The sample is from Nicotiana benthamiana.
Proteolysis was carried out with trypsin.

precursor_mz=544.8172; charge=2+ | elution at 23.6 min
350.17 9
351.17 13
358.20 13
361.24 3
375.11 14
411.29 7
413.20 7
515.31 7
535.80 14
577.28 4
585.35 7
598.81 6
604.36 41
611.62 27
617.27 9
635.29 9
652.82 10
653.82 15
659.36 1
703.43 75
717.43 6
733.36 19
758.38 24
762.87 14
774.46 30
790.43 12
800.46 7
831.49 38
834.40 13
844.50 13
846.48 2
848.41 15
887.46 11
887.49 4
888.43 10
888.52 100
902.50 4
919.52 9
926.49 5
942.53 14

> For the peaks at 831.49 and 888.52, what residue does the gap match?
It works out to 57.03, which fits glycine (G) (residue mass 57.02).

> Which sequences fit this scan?
- SLGGAVGSVLTK [0.99]

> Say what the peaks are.
y3 361.24
y6 604.36
y7 703.43
y8 774.46
y9 831.49
y10 888.52
b11 942.53

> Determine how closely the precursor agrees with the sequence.
Using the theoretical m/z of 544.8191, one obtains an error of -3.6 ppm.

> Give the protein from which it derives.
Protein bem46 (LOC104232746, A0A1U7XCY0, Nicotiana sylvestris), residues 159 to 170 (other genes whose proteins hold it: 1).